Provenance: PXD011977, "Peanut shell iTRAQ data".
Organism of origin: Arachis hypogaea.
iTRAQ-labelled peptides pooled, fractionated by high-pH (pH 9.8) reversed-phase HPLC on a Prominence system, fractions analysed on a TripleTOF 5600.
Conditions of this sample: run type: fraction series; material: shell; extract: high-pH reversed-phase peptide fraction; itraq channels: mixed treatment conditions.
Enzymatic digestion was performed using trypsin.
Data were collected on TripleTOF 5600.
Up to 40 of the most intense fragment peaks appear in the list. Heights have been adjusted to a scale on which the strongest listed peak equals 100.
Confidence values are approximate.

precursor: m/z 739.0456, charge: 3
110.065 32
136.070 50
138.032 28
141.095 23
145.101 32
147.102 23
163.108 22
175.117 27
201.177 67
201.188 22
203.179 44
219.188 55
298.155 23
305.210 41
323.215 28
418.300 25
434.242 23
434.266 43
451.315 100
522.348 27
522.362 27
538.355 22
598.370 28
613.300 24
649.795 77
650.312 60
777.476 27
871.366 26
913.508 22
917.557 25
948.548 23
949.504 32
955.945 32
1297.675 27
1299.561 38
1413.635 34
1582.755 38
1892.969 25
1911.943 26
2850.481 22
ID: (+304.21)-ELAALN(+0.98)GTIRDEEYC(+57.02)R
Assignment confidence: 0.45
Could also be: (+304.21)-IEEQHTVC(+57.02)AAPRC(+57.02)SPR, probability 0.15
Measured neutral mass: 2214.115 Da
Interpreted peaks, taking the likeliest candidate: y1 (175.117) | intact tag (305.210) | y10²⁺ (649.795)